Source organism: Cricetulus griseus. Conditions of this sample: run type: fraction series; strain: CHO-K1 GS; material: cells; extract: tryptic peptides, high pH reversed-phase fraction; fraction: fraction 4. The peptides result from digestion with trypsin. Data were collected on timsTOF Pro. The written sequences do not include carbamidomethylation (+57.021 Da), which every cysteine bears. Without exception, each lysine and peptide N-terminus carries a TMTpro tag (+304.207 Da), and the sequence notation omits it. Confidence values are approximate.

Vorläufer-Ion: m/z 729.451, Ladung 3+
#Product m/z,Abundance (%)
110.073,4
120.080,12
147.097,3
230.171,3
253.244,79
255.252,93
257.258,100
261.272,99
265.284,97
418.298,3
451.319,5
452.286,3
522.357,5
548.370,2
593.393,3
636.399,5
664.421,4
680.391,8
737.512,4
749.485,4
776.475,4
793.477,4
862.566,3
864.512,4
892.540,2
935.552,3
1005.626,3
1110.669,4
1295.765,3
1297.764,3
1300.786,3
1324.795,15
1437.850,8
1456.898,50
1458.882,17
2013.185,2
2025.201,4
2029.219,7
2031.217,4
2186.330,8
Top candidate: KPEFVDIINAK [0.90]
PTMs: only the fixed ones
Explained intensity: 11%
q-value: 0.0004
Order not fixed by the main ion series: P2-F4, V5-D6
Marked peaks:
1324.795: b6
120.080: imm F
1437.850: b7
2186.330: p
636.399: y3
451.319: y1
522.357: y2
749.485: y4
737.512: b1
1110.669: b4
862.566: y5